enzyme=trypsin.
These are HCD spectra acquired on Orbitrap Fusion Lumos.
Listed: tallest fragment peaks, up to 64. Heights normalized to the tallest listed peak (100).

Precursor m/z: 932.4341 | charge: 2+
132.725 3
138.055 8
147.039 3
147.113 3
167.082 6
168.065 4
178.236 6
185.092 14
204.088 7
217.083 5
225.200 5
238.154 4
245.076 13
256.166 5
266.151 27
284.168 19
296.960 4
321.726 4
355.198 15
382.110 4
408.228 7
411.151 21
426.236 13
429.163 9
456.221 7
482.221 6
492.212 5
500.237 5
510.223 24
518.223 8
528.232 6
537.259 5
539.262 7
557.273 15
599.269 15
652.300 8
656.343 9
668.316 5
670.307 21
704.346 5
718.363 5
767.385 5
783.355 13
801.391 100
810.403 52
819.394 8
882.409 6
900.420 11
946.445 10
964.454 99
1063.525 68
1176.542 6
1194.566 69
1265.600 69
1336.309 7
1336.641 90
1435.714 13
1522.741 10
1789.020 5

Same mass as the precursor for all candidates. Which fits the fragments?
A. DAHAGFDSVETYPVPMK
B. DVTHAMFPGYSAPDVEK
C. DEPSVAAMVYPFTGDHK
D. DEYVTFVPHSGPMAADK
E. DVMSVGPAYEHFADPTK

Candidate C. Tally of matched b and y ions: 2 for A, 1 for B, 20 for C, 3 for D and 1 for E.

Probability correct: 0.99
Explained peaks:
147.113 → y1
456.221 → y4
557.273 → y5
704.346 → y6
801.391 → y7
964.454 → y8
1063.525 → y9
1194.566 → y10
1265.600 → y11
1336.641 → y12
1435.714 → y13
718.363 → y13^2
1522.741 → y14
810.403 → y15^2
245.076 → b2
429.163 → b4
528.232 → b5
599.269 → b6
670.307 → b7
900.420 → b9
539.262 → y5-H2O
946.445 → y8-H2O
1176.542 → y10-H2O
411.151 → b4-H2O
510.223 → b5-H2O
652.300 → b7-H2O
882.409 → b9-H2O
217.083 → a2
500.237 → a5
167.082 → int(PS-H2O)
185.092 → int(PS)
355.198 → int(PSVA)
426.236 → int(PSVAA)
518.223 → int(PFTGD)